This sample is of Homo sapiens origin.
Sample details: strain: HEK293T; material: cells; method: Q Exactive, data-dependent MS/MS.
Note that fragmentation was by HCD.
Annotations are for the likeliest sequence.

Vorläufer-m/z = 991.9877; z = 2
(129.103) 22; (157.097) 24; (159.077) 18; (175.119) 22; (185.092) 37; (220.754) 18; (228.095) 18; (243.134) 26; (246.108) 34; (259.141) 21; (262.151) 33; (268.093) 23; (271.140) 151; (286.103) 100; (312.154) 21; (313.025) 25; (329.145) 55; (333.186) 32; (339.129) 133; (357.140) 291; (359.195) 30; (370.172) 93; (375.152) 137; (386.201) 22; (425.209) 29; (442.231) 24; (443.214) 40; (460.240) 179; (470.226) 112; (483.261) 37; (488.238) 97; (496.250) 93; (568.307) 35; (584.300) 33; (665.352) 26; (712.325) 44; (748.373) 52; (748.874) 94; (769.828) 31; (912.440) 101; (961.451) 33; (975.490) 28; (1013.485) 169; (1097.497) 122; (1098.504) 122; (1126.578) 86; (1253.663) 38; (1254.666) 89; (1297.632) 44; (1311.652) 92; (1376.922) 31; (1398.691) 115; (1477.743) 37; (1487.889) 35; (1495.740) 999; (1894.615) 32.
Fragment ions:
175.119,y1
262.151,y2
333.186,y3
496.250,y4
712.325,y6
912.440,y8
1013.485,y9
1126.578,y10
1311.652,y12
1398.691,y13
1495.740,y14
748.373,y14(2+)
375.152,b4
488.238,b5
1477.743,y14-H2O
286.103,b3-H2O
357.140,b4-H2O
470.226,b5-H2O
460.240,a5
157.097,int. PS-CO
159.077,int. SA
185.092,int. PS
246.108,int. SSA
359.195,int. SSAL
370.172,int. PSGQ
386.201,int. SGQL
584.300,int. PSGQLT
748.874,y14(2+) isotope
Interpretation: ESSALPSGQLTSLSEYASR
P(correct): 99%
Mods: none | Elemental formula: C83H135N23O33 | Calculated mass: 1981.9593 Da | Precursor mass error: +0.8 ppm | Intensity explained: 71% | Bonds covered: 12 of 18 | Measured neutral mass: 1981.961 Da | Residues whose order the peaks leave open: E1-A4, G8-Q9, S12-L13, S14-E15